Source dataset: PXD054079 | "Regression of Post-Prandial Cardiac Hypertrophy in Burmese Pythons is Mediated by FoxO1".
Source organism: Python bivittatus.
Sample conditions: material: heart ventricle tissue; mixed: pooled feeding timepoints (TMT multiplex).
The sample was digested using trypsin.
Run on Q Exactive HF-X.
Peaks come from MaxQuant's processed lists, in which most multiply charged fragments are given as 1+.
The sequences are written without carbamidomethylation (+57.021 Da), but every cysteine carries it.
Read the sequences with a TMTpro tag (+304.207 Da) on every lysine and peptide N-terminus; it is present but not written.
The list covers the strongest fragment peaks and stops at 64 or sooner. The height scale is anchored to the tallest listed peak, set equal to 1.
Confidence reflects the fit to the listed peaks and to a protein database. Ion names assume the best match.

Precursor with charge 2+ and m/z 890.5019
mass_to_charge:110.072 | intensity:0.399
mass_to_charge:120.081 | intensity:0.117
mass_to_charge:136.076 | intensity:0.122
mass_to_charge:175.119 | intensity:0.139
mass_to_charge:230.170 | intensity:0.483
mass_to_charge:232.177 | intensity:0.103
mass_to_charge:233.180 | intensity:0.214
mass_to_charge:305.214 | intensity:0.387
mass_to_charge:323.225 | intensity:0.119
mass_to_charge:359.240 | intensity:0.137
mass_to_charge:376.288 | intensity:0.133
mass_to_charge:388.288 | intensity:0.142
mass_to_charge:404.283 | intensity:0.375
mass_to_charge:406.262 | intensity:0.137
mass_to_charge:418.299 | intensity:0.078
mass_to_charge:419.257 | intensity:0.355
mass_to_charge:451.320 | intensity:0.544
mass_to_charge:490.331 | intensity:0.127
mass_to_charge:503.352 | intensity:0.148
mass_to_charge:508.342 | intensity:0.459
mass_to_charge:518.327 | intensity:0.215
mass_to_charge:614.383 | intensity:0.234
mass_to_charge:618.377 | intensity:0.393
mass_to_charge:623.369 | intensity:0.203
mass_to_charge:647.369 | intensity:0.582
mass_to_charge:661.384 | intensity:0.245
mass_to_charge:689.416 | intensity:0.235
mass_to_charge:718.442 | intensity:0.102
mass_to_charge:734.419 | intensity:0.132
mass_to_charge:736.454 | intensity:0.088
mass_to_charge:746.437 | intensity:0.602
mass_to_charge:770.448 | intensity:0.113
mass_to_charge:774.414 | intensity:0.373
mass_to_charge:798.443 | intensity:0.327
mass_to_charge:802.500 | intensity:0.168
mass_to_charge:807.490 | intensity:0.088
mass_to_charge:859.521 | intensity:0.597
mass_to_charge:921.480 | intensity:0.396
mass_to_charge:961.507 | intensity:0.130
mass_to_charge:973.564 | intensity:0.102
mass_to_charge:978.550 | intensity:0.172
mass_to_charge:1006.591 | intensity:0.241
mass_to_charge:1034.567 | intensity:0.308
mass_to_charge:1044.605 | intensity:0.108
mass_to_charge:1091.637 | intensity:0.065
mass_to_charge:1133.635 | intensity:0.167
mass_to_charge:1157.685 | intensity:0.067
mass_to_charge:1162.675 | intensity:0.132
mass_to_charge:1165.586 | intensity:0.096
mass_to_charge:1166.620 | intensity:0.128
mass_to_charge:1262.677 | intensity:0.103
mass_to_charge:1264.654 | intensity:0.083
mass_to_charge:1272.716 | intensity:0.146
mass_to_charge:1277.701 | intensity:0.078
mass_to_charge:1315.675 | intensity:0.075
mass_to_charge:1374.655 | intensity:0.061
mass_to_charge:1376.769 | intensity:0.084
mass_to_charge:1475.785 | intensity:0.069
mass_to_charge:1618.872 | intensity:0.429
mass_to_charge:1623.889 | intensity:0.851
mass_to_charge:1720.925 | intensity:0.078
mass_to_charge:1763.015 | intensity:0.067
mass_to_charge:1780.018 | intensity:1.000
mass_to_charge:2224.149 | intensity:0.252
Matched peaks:
immonium F: 120.081
immonium Y: 136.076
whole tag: 305.214
b1: 419.257
y1: 451.320
a2: 490.331
b2: 518.327
y2: 614.383
b3: 647.369
a4: 718.442
b4: 746.437
y3: 774.414
b5: 859.521
y4: 921.480
b6: 1006.591
y5: 1034.567
y6: 1133.635
b7: 1166.620
y7: 1262.677
Candidate sequences:
* NVEVLFCYK | very high, 99%
Mods: only the fixed ones; Elemental formula: C70[13C]14H132N14[15N]4O21S; Mass error: +0.4 ppm; Matched intensity: 38%; Cleavages seen: 8 of 8; From protein: Heat shock protein 75 kDa, mitochondrial isoform X2 (TRAP1, A0A9F2RC40); Taxon: Python bivittatus; Order not fixed by the main ion series: none